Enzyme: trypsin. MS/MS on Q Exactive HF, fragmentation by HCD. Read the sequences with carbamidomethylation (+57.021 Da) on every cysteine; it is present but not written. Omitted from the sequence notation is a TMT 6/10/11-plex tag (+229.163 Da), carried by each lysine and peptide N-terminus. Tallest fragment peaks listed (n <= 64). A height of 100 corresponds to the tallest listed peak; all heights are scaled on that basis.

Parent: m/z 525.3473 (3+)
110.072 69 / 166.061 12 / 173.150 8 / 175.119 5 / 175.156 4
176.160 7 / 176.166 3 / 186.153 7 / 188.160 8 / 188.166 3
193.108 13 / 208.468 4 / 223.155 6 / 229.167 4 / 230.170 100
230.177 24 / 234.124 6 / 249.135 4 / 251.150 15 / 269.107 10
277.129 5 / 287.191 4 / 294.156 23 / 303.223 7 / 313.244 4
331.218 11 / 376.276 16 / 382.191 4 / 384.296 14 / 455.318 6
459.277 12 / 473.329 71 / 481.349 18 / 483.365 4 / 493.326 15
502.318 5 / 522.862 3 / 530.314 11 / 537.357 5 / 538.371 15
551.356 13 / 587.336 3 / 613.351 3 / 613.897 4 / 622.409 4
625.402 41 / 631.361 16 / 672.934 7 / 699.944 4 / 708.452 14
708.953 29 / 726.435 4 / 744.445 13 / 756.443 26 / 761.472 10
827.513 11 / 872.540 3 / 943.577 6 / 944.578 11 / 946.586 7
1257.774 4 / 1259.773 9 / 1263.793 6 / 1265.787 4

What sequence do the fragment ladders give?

Charge 3+ and m/z 525.3473 put the neutral mass of the precursor at 1573.020 Da.

The b series is read from the N-terminus and starts from a proton (1.007):
b1 331.218: +330.211 = T with the terminal +229.16
b2 459.277: +128.059 = Q
b3 530.314: +71.037 = A
b4 631.361: +101.047 = T
b5 744.445: +113.084 = L/I
From the last b ion to the whole peptide (MH+ - H2O): 811.57 = an open gap

Sequence with mass gaps: TQATL<gap 811.57>. Mass does not tell L from I, so L stands for either.

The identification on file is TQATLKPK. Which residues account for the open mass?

K(tmt)PK(tmt) weighs 811.569, for the gap of 811.57.
Peptide mass: 1573.017 Da (calculated).

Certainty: very high, 99%
Annotated peaks: 376.276 y1 +K | 473.329 y2 +P | 522.862 y5++ +TLK | 622.409 y7++ +QA | 331.218 b1 +T | 459.277 b2 +Q | 530.314 b3 +A | 631.361 b4 +T | 744.445 b5 +L | 551.356 b6++ +K | 455.318 y2-H2O | 613.897 y7-NH3++ | 613.351 b4-H2O | 726.435 b5-H2O | 303.223 a1 | 502.318 a3 | 230.170 intact tag